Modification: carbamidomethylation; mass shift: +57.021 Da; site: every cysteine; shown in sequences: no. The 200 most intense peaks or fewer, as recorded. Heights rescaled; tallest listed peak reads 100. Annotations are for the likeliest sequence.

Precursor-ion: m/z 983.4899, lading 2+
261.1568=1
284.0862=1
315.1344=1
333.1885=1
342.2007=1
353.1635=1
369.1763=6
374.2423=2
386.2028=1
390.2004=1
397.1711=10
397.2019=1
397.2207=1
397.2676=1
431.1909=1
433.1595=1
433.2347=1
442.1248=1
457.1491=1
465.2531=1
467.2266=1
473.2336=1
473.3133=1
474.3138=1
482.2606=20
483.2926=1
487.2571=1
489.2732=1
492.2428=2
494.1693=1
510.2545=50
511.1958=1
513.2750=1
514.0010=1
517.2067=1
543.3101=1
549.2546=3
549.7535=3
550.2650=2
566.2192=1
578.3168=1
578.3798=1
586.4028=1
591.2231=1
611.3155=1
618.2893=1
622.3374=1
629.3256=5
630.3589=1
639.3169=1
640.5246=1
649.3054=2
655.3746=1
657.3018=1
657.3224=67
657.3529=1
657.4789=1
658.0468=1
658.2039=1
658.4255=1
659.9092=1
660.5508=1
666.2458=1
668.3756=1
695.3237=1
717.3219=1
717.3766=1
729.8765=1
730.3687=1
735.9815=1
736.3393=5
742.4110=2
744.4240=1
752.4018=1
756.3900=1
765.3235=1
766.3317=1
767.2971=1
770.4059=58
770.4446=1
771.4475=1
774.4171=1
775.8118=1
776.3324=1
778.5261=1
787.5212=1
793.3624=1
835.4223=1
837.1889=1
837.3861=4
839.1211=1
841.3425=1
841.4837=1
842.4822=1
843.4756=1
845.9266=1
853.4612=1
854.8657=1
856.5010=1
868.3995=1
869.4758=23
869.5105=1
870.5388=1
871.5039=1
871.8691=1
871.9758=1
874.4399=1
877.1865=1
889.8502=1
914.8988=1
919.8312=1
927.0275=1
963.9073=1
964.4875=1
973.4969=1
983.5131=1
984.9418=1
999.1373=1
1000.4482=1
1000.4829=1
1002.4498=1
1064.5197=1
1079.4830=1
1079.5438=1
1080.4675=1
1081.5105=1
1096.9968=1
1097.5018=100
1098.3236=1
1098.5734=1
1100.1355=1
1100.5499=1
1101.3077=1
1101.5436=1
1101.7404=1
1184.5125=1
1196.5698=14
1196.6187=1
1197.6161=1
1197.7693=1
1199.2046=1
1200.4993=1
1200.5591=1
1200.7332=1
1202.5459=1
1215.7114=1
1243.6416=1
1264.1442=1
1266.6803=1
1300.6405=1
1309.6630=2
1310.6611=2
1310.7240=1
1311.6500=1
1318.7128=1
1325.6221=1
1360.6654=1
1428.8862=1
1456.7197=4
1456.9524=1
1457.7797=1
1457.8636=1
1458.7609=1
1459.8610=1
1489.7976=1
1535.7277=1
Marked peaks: internal IF (261.16) | b3 (284.09) | y3 (333.19) | internal DLI (342.20) | a4 (369.18) | internal LIF (374.24) | b4 (397.17) | internal IFLV (473.31) | internal IFLV isotope (474.31) | a5 (482.26) | y5 (489.27) | b5-H2O (492.24) | b5 (510.25) | y10++ (549.25) | y10++ isotope (549.75) | a6 (629.33) | b6-H2O (639.32) | y6 (649.31) | b6 (657.32) | y7 (736.34) | a7 (742.41) | b7-H2O (752.40) | b7 (770.41) | y8 (837.39) | a8 (841.48) | b8 (869.48) | y9 (1000.45) | y10-H2O (1079.48) | y10-NH3 (1080.47) | y10 (1097.50) | y11 (1196.57) | b12-NH3 (1300.64) | y12 (1309.66) | y12 isotope (1310.66) | y13 (1456.72)
Candidate: (pyro)-QGDLIFLVPYTSCGVTGR
Posterior probability: 90%
Other contenders: none found
Modifications: cyclisation to pyroglutamate on the N-terminus
Calculated monoisotopic mass: 1964.9666 Da
Intensity explained: 88%
Residues whose order the peaks leave open: Q1-D3, G14-V15, T16-R18

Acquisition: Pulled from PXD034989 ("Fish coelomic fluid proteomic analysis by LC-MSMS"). Digest: trypsin. Note that the instrument was timsTOF Pro.